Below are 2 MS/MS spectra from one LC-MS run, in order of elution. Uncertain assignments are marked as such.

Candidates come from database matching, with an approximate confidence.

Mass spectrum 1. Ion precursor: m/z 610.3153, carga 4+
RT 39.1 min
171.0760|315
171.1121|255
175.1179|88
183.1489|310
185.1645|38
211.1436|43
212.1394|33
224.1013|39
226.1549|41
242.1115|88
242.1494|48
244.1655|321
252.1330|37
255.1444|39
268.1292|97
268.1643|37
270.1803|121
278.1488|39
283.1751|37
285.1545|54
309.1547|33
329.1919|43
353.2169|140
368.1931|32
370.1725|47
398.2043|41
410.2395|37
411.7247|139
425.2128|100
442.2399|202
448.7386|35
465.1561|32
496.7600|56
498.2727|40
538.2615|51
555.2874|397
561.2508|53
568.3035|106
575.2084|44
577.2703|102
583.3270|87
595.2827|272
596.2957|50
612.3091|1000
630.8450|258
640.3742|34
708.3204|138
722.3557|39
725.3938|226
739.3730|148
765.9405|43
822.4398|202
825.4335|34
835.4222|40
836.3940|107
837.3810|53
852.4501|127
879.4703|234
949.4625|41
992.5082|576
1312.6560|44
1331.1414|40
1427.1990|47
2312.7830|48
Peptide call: GPPGSAGAPGKDGLNGLP[+15.9949]GPIGP[+15.9949]P[+15.9949]GPR
Confidence in the match: 40%
Assigned peaks:
171.0760|315 = internal P[+15.9949]G
171.1121|255 = internal GL
175.1179|88 = y(1)+
183.1489|310 = internal PI-CO
185.1645|38 = none
211.1436|43 = internal PI
212.1394|33 = none
224.1013|39 = internal PGS-H2O
226.1549|41 = none
242.1115|88 = internal PGS
242.1494|48 = none
244.1655|321 = none
252.1330|37 = b(3)+
255.1444|39 = y(2)-NH3+
268.1292|97 = internal P[+15.9949]GP
268.1643|37 = internal GPI
270.1803|121 = none
278.1488|39 = y(5)++
283.1751|37 = internal PGK
285.1545|54 = internal GLN
309.1547|33 = b(4)+
329.1919|43 = y(3)+
353.2169|140 = none
368.1931|32 = none
370.1725|47 = internal PGSAG
398.2043|41 = internal PGKD
410.2395|37 = none
411.7247|139 = y(8)++
425.2128|100 = y(4)-NH3+
442.2399|202 = y(4)+
448.7386|35 = none
465.1561|32 = none
496.7600|56 = y(10)++
498.2727|40 = none
538.2615|51 = y(5)-NH3+
555.2874|397 = y(5)+
561.2508|53 = none
568.3035|106 = internal PGKDGL
575.2084|44 = none
577.2703|102 = b(8)-H2O+
583.3270|87 = none
595.2827|272 = b(8)+
596.2957|50 = none
612.3091|1000 = y(6)+
630.8450|258 = none
640.3742|34 = none
708.3204|138 = none
722.3557|39 = none
725.3938|226 = y(7)+
739.3730|148 = none
765.9405|43 = none
822.4398|202 = y(8)+
825.4335|34 = none
835.4222|40 = none
836.3940|107 = none
837.3810|53 = none
852.4501|127 = none
879.4703|234 = y(9)+
949.4625|41 = none
992.5082|576 = y(10)+
1312.6560|44 = none
1331.1414|40 = none
1427.1990|47 = none
2312.7830|48 = none

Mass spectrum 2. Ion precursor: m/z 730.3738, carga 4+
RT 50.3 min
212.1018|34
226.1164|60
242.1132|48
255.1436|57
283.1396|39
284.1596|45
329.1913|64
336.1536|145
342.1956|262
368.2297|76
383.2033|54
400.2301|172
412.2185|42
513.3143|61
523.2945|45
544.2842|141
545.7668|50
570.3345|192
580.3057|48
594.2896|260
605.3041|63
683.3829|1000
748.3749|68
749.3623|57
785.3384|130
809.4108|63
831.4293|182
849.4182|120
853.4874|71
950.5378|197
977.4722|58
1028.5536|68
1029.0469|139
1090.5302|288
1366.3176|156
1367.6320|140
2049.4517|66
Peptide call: GPTGPIGPPGPAGQP[+15.9949]GDKGEGGAPGLP[+15.9949]GIAGPR
Confidence in the match: 25%
Alternative assignments: GPTGPIGPP[+15.9949]GPAGQPGDKGEGGAPGLP[+15.9949]GIAGPR, probability 10%
Positional isomers that this scan does not fully resolve.
Assigned peaks, taking the likeliest candidate:
212.1018|34 = none
226.1164|60 = internal GPA
242.1132|48 = internal QP[+15.9949]
255.1436|57 = y(2)-NH3+
283.1396|39 = internal GPAG
284.1596|45 = internal GLP[+15.9949]
329.1913|64 = y(3)+
336.1536|145 = none
342.1956|262 = y(7)++
368.2297|76 = none
383.2033|54 = y(4)-NH3+
400.2301|172 = y(4)+
412.2185|42 = internal P[+15.9949]GIAG
513.3143|61 = y(5)+
523.2945|45 = b(6)+
544.2842|141 = none
545.7668|50 = none
570.3345|192 = y(6)+
580.3057|48 = b(7)+
594.2896|260 = none
605.3041|63 = none
683.3829|1000 = y(7)+
748.3749|68 = none
749.3623|57 = none
785.3384|130 = none
809.4108|63 = none
831.4293|182 = b(10)+
849.4182|120 = none
853.4874|71 = y(9)+
950.5378|197 = y(10)+
977.4722|58 = none
1028.5536|68 = none
1029.0469|139 = none
1090.5302|288 = none
1366.3176|156 = none
1367.6320|140 = none
2049.4517|66 = none

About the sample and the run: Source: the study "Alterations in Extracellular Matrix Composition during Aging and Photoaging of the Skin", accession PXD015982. Sample source (organism): Homo sapiens. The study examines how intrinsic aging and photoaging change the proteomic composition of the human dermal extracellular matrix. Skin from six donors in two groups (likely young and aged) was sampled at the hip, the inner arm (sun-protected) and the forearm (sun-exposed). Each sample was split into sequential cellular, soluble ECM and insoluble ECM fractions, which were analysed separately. Cryo-milled skin was extracted step-wise into a cellular fraction (NaCl/CHAPS), a soluble ECM fraction (chaotrope) and an insoluble ECM fraction (CNBr digest). Each fraction was digested by FASP with trypsin and analysed by nanoLC C18 120-min gradient on an LTQ Orbitrap Velos with top-20 CID. Conditions of this sample: material: skin, hip; extract: insoluble ECM fraction (CNBr digest). Digestion of the proteins employed trypsin. Note that the instrument was LTQ Orbitrap Velos.